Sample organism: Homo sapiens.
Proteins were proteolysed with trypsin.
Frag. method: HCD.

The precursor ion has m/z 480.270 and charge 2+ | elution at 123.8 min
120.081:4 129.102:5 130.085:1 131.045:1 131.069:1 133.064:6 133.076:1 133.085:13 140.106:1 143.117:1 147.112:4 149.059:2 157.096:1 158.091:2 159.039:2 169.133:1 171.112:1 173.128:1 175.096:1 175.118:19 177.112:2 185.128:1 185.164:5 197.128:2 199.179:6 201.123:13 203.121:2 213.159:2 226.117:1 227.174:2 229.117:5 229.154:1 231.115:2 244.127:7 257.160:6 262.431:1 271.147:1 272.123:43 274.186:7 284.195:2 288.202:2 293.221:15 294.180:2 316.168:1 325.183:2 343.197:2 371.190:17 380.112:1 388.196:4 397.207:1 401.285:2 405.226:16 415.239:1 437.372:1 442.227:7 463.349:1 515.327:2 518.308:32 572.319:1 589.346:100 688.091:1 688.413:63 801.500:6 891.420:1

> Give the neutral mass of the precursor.
It comes to 958.525 Da, via (m/z − 1.00728) × 2.

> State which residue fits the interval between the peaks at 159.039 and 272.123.
The step is 113.084; leucine or isoleucine (L/I) has residue mass 113.084 and matches it.

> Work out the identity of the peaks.
131.045 is a1, 143.117 is int VA-CO, 158.091 is y1-NH3, 159.039 is b1, 171.112 is int VA, 175.118 is y1, 185.128 is int AL, 185.164 is int IV-CO, 203.121 is int MV-CO, 213.159 is int IV, 231.115 is int MV, 244.127 is a2, 257.160 is y2-NH3, 272.123 is b2, 274.186 is y2, 284.195 is int IVA, 316.168 is int ALM, 343.197 is a3, 371.190 is b3, 388.196 is y3-NH3, 405.226 is y3, 442.227 is b4, 518.308 is y4, 572.319 is y5-NH3, 589.346 is y5, 688.413 is y6, 801.500 is y7

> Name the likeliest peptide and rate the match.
{"[+43.0058]-DIVALMVR": "99%"}

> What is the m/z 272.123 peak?
m/z 272.123 corresponds to b2, i.e. the first 2 residues (DI), charge 1+.

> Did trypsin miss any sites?
Missed sites: 0.

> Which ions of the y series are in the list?
y1, y2, y3, y4, y5, y6 and y7.